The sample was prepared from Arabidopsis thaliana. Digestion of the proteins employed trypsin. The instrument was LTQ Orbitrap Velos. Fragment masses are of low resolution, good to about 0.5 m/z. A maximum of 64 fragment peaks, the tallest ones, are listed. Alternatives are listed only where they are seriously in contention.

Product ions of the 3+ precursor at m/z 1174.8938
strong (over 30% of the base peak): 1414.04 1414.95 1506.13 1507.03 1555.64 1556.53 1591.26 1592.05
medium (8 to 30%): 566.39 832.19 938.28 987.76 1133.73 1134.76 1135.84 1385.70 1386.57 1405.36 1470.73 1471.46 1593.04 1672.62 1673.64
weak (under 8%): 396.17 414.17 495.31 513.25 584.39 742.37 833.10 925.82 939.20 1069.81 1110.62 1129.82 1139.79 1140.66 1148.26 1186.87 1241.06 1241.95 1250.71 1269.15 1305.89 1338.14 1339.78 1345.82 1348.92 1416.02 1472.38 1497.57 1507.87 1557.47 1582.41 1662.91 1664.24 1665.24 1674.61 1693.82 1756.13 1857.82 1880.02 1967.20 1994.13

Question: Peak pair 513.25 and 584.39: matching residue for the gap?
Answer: Taking the difference yields 71.14, in agreement with alanine (A), residue mass 71.04.

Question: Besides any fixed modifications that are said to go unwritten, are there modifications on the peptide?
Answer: Yes. To be listed: acetylation on the N-terminus and carbamidomethylation on C8.

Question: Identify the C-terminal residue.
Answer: That is arginine (R).

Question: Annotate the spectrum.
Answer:
1591.26  y27++
1506.13  y25++
1414.04  y23++
1555.64  y26++
1471.46  b25-H2O++
1134.76  y18++
1133.73  y9
938.28  y15++
832.19  y13++
566.39  b5-H2O
1672.62  y28++
987.76  y16++
495.31  b4-H2O
396.17  b3-H2O
1662.91  y13
584.39  b5
1857.82  y15-NH3
1269.15  b21++
513.25  b4
414.17  b3

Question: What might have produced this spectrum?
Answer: (+42.01)-HYAVAIGC(+57.02)EIVFFVPDREEDFASYTEFLR, probability 0.85; or none of these, probability 0.15